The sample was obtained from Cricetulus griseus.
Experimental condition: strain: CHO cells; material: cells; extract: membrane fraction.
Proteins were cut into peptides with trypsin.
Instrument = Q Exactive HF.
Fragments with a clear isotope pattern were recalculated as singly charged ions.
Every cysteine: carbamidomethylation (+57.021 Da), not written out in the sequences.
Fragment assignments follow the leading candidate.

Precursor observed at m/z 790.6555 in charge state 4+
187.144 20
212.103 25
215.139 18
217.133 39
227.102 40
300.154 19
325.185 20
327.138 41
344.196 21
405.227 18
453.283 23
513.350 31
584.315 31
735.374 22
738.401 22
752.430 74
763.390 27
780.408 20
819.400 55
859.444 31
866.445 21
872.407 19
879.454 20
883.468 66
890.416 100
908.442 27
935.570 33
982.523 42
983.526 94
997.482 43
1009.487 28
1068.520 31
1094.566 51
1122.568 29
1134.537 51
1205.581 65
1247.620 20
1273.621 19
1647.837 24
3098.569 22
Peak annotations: y3 = 327.138, y10 = 997.482, y11 = 1068.520, y12 = 1205.581, y16 = 1647.837, b3 = 300.154, b7 = 752.430, b8 = 883.468, b8-NH3 = 866.445, b10-H2O = 1094.566, int(PNL) = 325.185, int(PVF) = 344.196, int(IKPN) = 453.283
Shortlist:
1. DAIKPNLMQTLEGTPVFVHAGPFANIAHGN, 90%
Mods: none
Elemental formula: C142H219N39O41S
Precursor error: -1.3 ppm
Backbone bonds with an ion: 8 of 29
Residues the ladder does not order: D1-I3, K4-L7, Q9-T14, P15-V18, G21-A27, H28-N30